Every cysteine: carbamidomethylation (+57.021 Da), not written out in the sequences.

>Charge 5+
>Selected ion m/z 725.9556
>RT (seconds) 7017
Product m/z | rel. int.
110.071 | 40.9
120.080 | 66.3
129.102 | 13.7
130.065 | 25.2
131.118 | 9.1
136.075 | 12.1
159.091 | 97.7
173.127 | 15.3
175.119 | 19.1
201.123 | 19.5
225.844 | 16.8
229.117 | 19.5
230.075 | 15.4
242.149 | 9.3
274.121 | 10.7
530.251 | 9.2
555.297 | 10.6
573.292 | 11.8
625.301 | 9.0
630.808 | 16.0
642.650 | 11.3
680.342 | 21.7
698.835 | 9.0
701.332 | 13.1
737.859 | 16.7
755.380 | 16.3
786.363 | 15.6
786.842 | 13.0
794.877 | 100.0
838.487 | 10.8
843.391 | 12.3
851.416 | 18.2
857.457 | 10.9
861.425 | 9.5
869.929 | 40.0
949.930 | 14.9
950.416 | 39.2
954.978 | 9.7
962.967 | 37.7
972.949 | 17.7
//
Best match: FPNNVEPVTNHFITQWLNDVDCFLGLHDRK (prob. 90%)
Mods: only the fixed ones | Bonds covered: 13 of 29 | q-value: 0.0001 | From protein: Importin-7 (IPO7, O95373)
Labelled peaks: 794.877 is y13++; 159.091 is Imm-W; 120.080 is Imm-F; 110.071 is Imm-H; 869.929 is b15++; 962.967 is b16++; 680.342 is y11++; 201.123 is internal VT; 229.117 is internal VE; 851.416 is y14++; 737.859 is y12++; 755.380 is b13++; 630.808 is y10++; 786.363 is y13-NH3++; 230.075 is internal ND; 173.127 is internal VT-CO; 129.102 is y1-H2O; 701.332 is b6; 573.292 is y9++; 838.487 is y7; 555.297 is y4; 861.425 is b15-NH3++; 530.251 is y13+++; 625.301 is b11++; 698.835 is b12++

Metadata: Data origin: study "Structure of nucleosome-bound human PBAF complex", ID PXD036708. The sample was prepared from Homo sapiens. Recorded for this sample: strain: Expi293F; material: purified recombinant PBAF complex bound to acetylated nucleosome; treatment: DSS cross-linking with ADP-BeF3. The protein sample was treated with trypsin for digestion. Recorded with HCD fragmentation (instrument: Q Exactive).